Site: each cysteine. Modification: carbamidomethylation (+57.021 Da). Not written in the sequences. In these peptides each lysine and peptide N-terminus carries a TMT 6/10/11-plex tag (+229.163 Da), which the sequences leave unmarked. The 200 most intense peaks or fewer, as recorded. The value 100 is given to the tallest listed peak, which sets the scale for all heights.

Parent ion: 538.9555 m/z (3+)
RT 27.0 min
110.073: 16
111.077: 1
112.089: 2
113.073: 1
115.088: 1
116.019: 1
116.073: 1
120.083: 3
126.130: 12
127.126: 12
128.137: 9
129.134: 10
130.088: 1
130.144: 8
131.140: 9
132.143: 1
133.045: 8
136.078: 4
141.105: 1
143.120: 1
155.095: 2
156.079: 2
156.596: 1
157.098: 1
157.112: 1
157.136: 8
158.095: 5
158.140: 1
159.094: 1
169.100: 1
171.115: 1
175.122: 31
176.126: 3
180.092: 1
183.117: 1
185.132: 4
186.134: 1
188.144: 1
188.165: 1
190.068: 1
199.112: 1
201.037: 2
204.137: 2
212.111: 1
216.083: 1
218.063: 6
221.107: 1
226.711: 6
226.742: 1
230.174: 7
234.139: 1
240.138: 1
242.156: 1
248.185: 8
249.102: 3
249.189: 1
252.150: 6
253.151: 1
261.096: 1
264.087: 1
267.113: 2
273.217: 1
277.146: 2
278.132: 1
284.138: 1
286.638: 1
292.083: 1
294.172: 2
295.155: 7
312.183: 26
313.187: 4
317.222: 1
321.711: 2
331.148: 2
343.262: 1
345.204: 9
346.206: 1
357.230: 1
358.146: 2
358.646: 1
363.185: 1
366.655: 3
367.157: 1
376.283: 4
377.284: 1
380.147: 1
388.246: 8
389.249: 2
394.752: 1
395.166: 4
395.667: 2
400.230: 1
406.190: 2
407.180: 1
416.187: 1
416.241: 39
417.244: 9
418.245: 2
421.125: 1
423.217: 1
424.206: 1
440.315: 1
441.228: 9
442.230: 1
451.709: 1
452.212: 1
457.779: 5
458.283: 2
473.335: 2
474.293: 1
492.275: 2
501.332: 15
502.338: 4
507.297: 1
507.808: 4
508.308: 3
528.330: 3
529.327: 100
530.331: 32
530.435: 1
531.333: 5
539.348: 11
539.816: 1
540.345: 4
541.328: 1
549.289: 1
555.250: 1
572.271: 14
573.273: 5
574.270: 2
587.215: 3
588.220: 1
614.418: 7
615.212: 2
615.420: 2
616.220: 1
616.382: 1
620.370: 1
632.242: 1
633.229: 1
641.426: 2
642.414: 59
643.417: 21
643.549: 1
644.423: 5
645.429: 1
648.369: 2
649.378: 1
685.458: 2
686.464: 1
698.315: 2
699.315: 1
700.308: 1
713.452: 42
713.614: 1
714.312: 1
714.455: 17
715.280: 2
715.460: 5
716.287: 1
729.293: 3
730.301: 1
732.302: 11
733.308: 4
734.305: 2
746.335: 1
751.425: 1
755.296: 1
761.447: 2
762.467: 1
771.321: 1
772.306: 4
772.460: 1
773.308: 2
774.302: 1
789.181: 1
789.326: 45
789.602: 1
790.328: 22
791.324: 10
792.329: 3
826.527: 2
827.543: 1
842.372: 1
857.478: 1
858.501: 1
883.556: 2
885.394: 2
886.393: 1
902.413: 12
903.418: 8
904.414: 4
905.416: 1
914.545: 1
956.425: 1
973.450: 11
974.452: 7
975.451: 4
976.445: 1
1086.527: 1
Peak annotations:
175.122	y1
312.183	y2
156.596	y2(2+)
441.228	y3
572.271	y4
286.638	y4(2+)
732.302	y5
366.655	y5(2+)
789.326	y6
395.166	y6(2+)
902.413	y7
451.709	y7(2+)
973.450	y8
1086.527	y9
345.204	b1
416.241	b2
529.327	b3
642.414	b4
713.452	b5
883.556	b7
157.112	y1-H2O
158.095	y1-NH3
294.172	y2-H2O
295.155	y2-NH3
423.217	y3-H2O
424.206	y3-NH3
212.111	y3-H2O(2+)
715.280	y5-NH3
358.146	y5-NH3(2+)
771.321	y6-H2O
772.306	y6-NH3
956.425	y8-NH3
388.246	a2
501.332	a3
614.418	a4
685.458	a5
143.120	internal-LG-CO
157.136	internal-AL-CO
171.115	internal-LG
185.132	internal-AL
190.068	internal-GC-CO
218.063	internal-GC
242.156	internal-ALG
249.102	internal-EH-H2O
261.096	internal-ME
264.087	internal-CM-CO
267.113	internal-EH
292.083	internal-CM
331.148	internal-LGC
421.125	internal-CME
110.073	Imm-H
112.089	Imm-R-NH3
133.045	Imm-C(cam)
230.174	intact tag
126.130	reporter ion
127.126	reporter ion
128.137	reporter ion
129.134	reporter ion
130.144	reporter ion
131.140	reporter ion
111.077	Imm-H iso1
132.143	reporter ion iso1
158.140	internal-AL-CO iso1
176.126	y1 iso1
186.134	internal-AL iso1
313.187	y2 iso1
346.206	b1 iso1
358.646	y5-NH3(2+) iso1
367.157	y5(2+) iso1
389.249	a2 iso1
395.667	y6(2+) iso1
417.244	b2 iso1
418.245	b2 iso2
442.230	y3 iso1
502.338	a3 iso1
530.331	b3 iso1
531.333	b3 iso2
573.273	y4 iso1
574.270	y4 iso2
615.420	a4 iso1
643.417	b4 iso1
644.423	b4 iso2
645.429	b4 iso3
686.464	a5 iso1
714.455	b5 iso1
715.460	b5 iso2
716.287	y5-NH3 iso1
733.308	y5 iso1
734.305	y5 iso2
773.308	y6-NH3 iso1
774.302	y6-NH3 iso2
790.328	y6 iso1
791.324	y6 iso2
792.329	y6 iso3
903.418	y7 iso1
904.414	y7 iso2
905.416	y7 iso3
974.452	y8 iso1
975.451	y8 iso2
976.445	y8 iso3
Match: DALIALGCMEHR
Confidence: near certain, 99%
Alternative assignments: none in contention
Elemental formula: C65[13C]4H116N19[15N]O20S2; Precursor mass error: +14.0 ppm; Bond coverage: 11 of 11; Observed mass: 1613.845 Da; Residues whose order the peaks leave open: none

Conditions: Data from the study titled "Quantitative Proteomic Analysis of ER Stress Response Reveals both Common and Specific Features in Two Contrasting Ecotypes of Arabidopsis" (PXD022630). The sample under study is from Arabidopsis thaliana. Sample details: material: whole seedlings. Protease: trypsin. Instrument: Q Exactive; fragmentation: HCD.